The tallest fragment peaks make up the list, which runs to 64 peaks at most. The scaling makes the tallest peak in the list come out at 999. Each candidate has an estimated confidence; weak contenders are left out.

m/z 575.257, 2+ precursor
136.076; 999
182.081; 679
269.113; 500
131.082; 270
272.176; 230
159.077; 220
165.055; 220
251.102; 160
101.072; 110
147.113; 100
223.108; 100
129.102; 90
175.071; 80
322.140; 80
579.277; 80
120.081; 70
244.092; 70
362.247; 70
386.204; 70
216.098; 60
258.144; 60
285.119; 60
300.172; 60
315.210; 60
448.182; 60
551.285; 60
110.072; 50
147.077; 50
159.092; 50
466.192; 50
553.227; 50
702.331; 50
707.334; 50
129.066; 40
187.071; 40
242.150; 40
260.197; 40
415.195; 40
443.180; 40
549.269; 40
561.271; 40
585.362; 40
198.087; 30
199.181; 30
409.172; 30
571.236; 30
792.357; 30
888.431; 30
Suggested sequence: SAYSGLQSSSY, confident
Modified residues: none | Molecular formula: C49H72N12O20 | Monoisotopic mass: 1148.4986 Da | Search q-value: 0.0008 | Protein match: Neurofilament light polypeptide (Nefl, P08551) | Residues: 423-433 | Species: Mus musculus | Specificity: one end was not made by the enzyme | Stretches of unproven order: S1-A2
Marked peaks: 101.072 -> Imm-Q, 131.082 -> a(2), 136.076 -> Imm-Y, 147.077 -> SS-CO internal, 159.077 -> b(2), 175.071 -> SS internal, 182.081 -> y(1), 198.087 -> QS-H2O internal, 216.098 -> QS internal, 242.150 -> LQ internal, 251.102 -> y(2)-H2O, 258.144 -> SGL internal, 269.113 -> y(2), 322.140 -> b(3), 386.204 -> SGLQ internal, 409.172 -> b(4), 443.180 -> y(4), 448.182 -> b(5)-H2O, 466.192 -> b(5), 551.285 -> a(6), 553.227 -> y(5)-H2O, 561.271 -> b(6)-H2O, 571.236 -> y(5), 579.277 -> b(6), 707.334 -> b(7)

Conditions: Material from Mus musculus was analysed. The sample: material: brain. Digestion of the proteins employed trypsin. What were the spectra measured on? Q Exactive.